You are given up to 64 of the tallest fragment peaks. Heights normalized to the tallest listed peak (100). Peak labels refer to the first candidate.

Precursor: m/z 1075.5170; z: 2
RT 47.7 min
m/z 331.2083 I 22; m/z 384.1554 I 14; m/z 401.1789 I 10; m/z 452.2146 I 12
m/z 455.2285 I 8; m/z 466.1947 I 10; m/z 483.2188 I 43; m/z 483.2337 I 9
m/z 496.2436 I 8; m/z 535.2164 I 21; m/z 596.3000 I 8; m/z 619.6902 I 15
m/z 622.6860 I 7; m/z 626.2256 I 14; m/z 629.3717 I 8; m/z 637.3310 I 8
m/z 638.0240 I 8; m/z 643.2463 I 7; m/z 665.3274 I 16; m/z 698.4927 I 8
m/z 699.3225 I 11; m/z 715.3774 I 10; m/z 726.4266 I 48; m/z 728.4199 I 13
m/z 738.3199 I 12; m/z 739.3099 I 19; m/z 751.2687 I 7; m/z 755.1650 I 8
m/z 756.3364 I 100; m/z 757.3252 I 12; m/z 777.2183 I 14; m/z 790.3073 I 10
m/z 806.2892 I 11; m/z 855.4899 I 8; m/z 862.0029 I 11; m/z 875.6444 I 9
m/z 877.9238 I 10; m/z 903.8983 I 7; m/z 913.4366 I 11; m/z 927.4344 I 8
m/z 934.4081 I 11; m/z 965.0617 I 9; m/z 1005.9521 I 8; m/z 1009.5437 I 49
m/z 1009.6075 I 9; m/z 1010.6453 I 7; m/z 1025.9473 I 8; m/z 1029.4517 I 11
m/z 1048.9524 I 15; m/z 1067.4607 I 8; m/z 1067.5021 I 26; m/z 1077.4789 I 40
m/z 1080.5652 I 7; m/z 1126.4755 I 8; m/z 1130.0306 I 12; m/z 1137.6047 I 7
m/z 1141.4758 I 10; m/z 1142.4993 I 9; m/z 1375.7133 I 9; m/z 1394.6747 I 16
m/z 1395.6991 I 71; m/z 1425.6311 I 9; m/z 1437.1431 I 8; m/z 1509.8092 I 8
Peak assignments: y3 = 331.2083, b4 = 384.1554, b5 = 483.2188, y6 = 629.3717, b6 = 643.2463, y7 = 726.4266, b7-18 = 738.3199, b7 = 756.3364, y10 = 1009.5437, y11 = 1137.6047, b10 = 1141.4758, y13 = 1394.6747
Peptide: (cam)-GPDGVC(cam)IPC(cam)QPGEPGQLVGR, 30%
Measured neutral mass: 2149.019 Da

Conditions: Source organism: Homo sapiens. Recorded for this sample: strain: FreeStyle 293-F; material: cells; treatment: biotinylated GCGR agonist; dose: 1 µM; time: 10 min. The peptides come from proteins digested with trypsin.